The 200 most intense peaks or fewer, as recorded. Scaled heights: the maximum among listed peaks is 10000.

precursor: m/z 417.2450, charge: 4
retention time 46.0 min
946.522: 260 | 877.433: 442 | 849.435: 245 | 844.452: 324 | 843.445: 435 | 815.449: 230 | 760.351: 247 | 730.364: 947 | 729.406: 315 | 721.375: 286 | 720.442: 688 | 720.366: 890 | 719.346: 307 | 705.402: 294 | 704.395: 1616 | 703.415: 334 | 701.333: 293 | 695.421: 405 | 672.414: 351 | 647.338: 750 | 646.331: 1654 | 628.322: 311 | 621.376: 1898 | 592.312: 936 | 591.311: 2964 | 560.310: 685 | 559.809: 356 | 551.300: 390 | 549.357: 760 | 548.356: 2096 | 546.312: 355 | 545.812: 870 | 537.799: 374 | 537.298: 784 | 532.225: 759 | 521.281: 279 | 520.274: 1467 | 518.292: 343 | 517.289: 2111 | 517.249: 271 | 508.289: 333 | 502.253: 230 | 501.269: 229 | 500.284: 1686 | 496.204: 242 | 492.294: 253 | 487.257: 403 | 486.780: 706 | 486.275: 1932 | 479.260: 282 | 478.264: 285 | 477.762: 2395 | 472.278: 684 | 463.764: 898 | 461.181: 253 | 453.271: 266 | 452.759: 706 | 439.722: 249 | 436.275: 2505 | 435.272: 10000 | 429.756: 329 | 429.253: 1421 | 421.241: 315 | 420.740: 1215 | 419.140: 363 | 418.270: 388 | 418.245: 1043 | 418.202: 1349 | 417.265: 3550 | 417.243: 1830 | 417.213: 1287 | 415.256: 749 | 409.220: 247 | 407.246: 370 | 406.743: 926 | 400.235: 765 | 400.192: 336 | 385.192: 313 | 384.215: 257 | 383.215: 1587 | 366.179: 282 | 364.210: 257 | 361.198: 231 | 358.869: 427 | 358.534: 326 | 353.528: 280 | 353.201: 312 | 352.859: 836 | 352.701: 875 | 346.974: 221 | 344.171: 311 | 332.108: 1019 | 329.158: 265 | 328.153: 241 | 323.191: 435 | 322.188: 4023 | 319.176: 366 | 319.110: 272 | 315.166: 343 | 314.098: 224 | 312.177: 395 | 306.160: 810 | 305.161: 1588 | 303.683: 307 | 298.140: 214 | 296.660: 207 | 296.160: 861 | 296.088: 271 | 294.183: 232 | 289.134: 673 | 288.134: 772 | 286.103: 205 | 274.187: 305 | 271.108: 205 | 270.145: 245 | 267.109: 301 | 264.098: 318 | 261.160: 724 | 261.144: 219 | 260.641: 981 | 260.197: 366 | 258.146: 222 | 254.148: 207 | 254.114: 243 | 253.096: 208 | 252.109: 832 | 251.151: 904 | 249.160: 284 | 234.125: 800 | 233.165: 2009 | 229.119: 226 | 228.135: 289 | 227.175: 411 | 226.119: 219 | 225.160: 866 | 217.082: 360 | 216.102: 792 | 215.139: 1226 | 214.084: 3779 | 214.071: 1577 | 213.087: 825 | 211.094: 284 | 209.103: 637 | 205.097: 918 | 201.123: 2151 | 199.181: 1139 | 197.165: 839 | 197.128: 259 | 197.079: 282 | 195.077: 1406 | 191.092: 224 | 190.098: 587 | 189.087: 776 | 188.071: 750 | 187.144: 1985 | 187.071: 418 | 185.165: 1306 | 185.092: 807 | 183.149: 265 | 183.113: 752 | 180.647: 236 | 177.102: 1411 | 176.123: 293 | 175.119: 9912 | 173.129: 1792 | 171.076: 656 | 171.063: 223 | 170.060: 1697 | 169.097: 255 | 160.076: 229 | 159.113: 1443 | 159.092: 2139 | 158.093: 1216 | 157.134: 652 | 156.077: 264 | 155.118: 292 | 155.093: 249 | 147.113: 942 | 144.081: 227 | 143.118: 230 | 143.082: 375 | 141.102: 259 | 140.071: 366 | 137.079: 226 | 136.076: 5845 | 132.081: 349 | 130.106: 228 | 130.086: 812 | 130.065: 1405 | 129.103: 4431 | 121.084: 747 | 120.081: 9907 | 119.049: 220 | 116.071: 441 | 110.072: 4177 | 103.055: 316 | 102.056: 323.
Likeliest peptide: KLVEHLHNFILFR, 99%
Modified residues: none
Elemental formula: C80H124N22O17
Calculated monoisotopic mass: 1664.9515 Da
Backbone bonds with an ion: 7 of 12
Organism: Homo sapiens
Neutral mass: 1664.951 Da
Order taken from the database: K1-L6
Peak assignments: [(102.06, "imm(E)"), (110.07, "imm(H)"), (120.08, "imm(F)"), (121.08, "imm(F) 13C"), (158.09, "y1-NH3+"), (175.12, "y1+"), (176.12, "y1+ 13C"), (225.16, "b2-NH3+"), (305.16, "y2-NH3+"), (322.19, "y2+"), (323.19, "y2+ 13C"), (366.18, "internal-VEH"), (417.24, "precursor++++"), (420.74, "b7-NH3++"), (421.24, "b7-NH3++ 13C"), (429.25, "b7++"), (429.76, "b7++ 13C"), (435.27, "y3+"), (436.28, "y3+ 13C"), (453.27, "b4-NH3+"), (477.76, "b8-NH3++"), (478.26, "b8-NH3++ 13C"), (479.26, "internal-LVEH"), (486.28, "b8++"), (486.78, "b8++ 13C"), (502.25, "internal-HLHN"), (517.25, "internal-EHLH"), (548.36, "y4+"), (549.36, "y4+ 13C"), (551.30, "b9-NH3++"), (559.81, "b9++"), (695.42, "y5+"), (703.42, "b6-NH3+"), (720.44, "b6+"), (946.52, "y7+")]
Further peaks fit a co-eluting peptide: LSTDDLNSLIAHAHR (4+, m/z 416.47): b2+ 201.12, y2+ 312.18, y3+ 383.22, y4+ 520.27, b5+ 532.23, y5+ 591.31, y6+ 704.40

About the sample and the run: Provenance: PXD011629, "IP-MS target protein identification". Sample details: material: SDS-PAGE gel band of immunoprecipitate; treatment: immunoprecipitation with monoclonal antibody; extract: antibody pull-down, in-gel digest. Digestion: trypsin. Precursors were fragmented using HCD.